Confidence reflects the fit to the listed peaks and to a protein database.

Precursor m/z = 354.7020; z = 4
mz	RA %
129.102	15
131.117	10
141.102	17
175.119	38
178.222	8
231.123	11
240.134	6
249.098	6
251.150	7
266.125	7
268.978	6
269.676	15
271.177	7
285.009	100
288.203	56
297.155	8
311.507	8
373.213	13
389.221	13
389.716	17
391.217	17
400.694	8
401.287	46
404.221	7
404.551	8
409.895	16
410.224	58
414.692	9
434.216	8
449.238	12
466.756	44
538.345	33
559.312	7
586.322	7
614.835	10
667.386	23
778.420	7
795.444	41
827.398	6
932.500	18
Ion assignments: 175.12 -> y1, 288.20 -> y2, 401.29 -> y3, 538.35 -> y4, 269.68 -> y4^2+, 667.39 -> y5, 795.44 -> y6, 932.50 -> y7, 466.76 -> y7^2+, 311.51 -> y7^3+, 271.18 -> y2-NH3, 778.42 -> y6-NH3, 389.22 -> y6-H2O^2+, 389.72 -> y6-NH3^2+, 251.15 -> internal HI, 266.13 -> internal HQ
ID: IQK[+114.0429]HQEHILR
Confidence: confident
Chemical formula: C61H102N22O17
Bond coverage: 7 of 9
Organism: Homo sapiens
Measured neutral mass: 1414.779 Da
Order not shown by the fragments: I1-K3

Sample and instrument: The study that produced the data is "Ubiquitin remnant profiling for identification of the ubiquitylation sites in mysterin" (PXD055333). organism=Homo sapiens. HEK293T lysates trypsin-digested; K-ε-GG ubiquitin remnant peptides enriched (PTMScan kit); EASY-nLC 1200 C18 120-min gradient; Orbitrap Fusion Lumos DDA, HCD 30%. Sample conditions: strain: HEK293T; material: cells; genotype: mysterin ATPase mutant (K2426A/K2775A) overexpression; extract: K-ε-GG ubiquitin remnant peptide enrichment. The digest was prepared with trypsin. Recorded with HCD fragmentation (instrument: Orbitrap Fusion Lumos).